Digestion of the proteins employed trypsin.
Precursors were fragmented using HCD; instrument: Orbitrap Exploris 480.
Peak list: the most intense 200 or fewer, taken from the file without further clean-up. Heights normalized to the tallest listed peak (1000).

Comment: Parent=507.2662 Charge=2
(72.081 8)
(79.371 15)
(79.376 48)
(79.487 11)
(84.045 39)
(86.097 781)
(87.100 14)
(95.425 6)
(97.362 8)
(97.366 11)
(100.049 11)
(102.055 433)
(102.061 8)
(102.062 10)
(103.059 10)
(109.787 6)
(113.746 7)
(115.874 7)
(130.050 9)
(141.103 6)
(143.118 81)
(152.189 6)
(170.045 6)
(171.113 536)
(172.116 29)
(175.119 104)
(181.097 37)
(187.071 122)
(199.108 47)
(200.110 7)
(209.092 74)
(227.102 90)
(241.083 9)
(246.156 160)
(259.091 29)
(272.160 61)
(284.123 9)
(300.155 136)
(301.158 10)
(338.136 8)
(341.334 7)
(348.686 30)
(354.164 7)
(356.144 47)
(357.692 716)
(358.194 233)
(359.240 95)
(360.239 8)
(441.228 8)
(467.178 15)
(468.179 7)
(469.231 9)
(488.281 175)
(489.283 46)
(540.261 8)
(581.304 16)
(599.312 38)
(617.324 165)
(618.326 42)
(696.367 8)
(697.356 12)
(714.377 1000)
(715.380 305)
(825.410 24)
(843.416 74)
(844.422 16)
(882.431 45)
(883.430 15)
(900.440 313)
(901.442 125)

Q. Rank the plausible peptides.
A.
* LGEPEEIAR - 0.99

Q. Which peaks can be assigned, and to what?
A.
y6: 714.38
immonium L/I: 86.10
y6++: 357.69
b2: 171.11
immonium E: 102.06
y8: 900.44
y6 13C: 715.38
y6++ 13C: 358.19
y4: 488.28
y5: 617.32
y2: 246.16
b3: 300.16
y8 13C: 901.44
internal-GE: 187.07
y1: 175.12
y3: 359.24
internal-EP: 227.10
a2: 143.12
y7: 843.42
internal-EP-H2O: 209.09
a3: 272.16
internal-EPE: 356.14
internal-EP-CO: 199.11
y4 13C: 489.28
y8-H2O: 882.43
y5 13C: 618.33
immonium E-H2O: 84.05
y5-H2O: 599.31
y6-H2O++: 348.69
internal-EE: 259.09
b2 13C: 172.12
y7-H2O: 825.41
y7 13C: 844.42
y8-H2O 13C: 883.43
immonium L/I 13C: 87.10
y6-NH3: 697.36
immonium E 13C: 103.06
b3 13C: 301.16
internal-PEEI: 469.23
internal-EE-H2O: 241.08
internal-GEP: 284.12
y6-H2O: 696.37
internal-EPE-H2O: 338.14
y3 13C: 360.24
internal-EP-CO 13C: 200.11

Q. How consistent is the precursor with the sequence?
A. theoretical_mz=507.2667; error=-1.1 ppm.